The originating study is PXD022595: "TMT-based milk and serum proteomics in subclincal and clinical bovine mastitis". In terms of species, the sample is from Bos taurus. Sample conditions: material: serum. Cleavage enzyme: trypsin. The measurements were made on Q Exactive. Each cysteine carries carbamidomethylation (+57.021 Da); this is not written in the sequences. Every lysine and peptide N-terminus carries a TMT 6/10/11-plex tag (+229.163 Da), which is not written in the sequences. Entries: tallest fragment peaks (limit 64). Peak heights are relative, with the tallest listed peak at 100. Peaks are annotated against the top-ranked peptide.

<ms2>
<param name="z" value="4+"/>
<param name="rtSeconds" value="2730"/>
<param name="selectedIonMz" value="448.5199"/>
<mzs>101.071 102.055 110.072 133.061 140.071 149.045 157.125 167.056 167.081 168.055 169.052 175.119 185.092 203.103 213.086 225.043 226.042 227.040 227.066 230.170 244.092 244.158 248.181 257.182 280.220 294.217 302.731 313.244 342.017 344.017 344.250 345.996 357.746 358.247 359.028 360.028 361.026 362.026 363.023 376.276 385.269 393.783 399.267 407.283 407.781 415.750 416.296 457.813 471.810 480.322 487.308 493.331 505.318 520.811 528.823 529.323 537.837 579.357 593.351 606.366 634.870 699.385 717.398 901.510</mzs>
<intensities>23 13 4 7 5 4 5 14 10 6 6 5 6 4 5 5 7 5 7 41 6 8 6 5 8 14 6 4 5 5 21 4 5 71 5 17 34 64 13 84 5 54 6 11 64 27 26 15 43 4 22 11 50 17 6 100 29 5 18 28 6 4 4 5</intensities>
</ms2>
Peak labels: 376.276 -> y1 +K; 505.318 -> y2 +E; 606.366 -> y3 +T; 294.217 -> b1++ +K; 358.247 -> b2++ +Q; 407.781 -> b3++ +V; 471.810 -> b4++ +Q; 529.323 -> b5++ +D; 593.351 -> b6++ +Q; 487.308 -> y2-H2O; 244.158 -> y2-H2O++; 717.398 -> y4-NH3; 399.267 -> b3-NH3++; 520.811 -> b5-NH3++; 634.870 -> b7-H2O++; 244.092 -> internal-QD; 101.071 -> imm(Q); 102.055 -> imm(E); 230.170 -> whole tag
Top candidate: KQVQDQTEK [0.99]
Molecular formula: C69[13C]12H138N17[15N]3O24 | Calculated monoisotopic mass: 1790.0506 Da | Intensity explained: 55% | Backbone bonds with an ion: 8 of 8 | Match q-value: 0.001 | Order taken from the database: none